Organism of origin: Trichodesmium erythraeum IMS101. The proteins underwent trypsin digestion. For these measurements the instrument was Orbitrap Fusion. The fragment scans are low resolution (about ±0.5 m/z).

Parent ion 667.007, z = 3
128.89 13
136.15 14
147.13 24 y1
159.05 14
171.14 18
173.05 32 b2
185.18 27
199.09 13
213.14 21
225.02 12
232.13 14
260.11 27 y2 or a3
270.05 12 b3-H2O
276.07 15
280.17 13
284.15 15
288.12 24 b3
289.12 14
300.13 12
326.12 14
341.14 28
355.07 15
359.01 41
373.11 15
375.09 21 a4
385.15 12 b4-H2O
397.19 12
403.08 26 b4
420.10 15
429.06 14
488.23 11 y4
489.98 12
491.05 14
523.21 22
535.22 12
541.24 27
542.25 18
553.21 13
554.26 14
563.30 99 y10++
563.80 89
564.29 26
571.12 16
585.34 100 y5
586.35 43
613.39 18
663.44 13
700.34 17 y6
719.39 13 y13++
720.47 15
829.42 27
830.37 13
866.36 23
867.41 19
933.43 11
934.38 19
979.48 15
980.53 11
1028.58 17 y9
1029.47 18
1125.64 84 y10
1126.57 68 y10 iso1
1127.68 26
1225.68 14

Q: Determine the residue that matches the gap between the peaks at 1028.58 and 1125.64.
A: The observed gap, 97.06, agrees with the residue mass of proline (P), 97.05.

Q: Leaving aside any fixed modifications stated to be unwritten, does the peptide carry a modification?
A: Yes. Modification list: carbamidomethylation on C5.

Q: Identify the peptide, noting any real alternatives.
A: DGDDC(cam)VIVPSLKDPEVLK (near certain)